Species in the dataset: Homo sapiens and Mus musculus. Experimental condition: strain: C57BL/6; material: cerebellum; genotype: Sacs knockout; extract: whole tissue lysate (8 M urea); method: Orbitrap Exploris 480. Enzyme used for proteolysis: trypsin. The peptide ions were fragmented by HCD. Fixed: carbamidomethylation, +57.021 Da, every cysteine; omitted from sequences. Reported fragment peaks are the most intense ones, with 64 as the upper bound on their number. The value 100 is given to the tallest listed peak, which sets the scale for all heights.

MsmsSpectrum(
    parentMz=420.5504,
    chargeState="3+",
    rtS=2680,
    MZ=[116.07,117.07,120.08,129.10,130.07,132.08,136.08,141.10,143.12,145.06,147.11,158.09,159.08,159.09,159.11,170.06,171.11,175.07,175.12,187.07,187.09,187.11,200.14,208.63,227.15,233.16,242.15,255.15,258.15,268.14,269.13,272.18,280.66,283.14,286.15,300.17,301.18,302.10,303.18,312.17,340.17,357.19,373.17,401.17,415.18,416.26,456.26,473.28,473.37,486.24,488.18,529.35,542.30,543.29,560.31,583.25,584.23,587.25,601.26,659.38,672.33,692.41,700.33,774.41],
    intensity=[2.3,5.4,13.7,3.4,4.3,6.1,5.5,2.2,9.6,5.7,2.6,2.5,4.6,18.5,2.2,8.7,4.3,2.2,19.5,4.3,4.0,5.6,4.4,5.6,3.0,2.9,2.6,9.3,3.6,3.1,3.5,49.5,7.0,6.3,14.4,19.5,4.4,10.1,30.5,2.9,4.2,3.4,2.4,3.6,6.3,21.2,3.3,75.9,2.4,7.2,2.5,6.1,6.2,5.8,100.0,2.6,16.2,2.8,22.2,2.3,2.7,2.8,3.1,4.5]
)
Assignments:
y1 +R 175.12
y2 +Q 303.18
y3 +L 416.26
y3++ 208.63
y4 +G 473.28
y5 +S 560.31
y5++ 280.66
y6 +V 659.38
y7 +D 774.41
b2 +WI 300.17
b3 +G 357.19
b4 +E 486.24
b5 +D 601.26
b6 +V 700.33
y1-NH3 158.09
y2-NH3 286.15
y4-NH3 456.26
y5-H2O 542.30
y5-NH3 543.29
b5-H2O 583.25
a2 272.18
a6 672.33
internal SG-CO 117.07
internal IG-CO 143.12
internal SG 145.06
internal GE-CO 159.08
internal IG 171.11
internal GE 187.07
internal VS 187.11
internal LQ 242.15
internal SGL 258.15
internal GED 302.10
internal IGED 415.18
imm W 159.09
Potential peptides:
  WIGEDVSGLQR (high, 99%)
Modified residues: none | Chemical formula: C55H86N16O18 | Precursor mass error: -1.0 ppm | Share of listed intensity explained: 78% | Backbone bonds with an ion: 9 of 10 | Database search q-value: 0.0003 | From protein: Coactosin-like protein (Cotl1, Q9CQI6) | Position in protein: 81-91 | Measured neutral mass: 1258.629 Da | Termini: one end was not made by the enzyme | Stretches of unproven order: W1-I2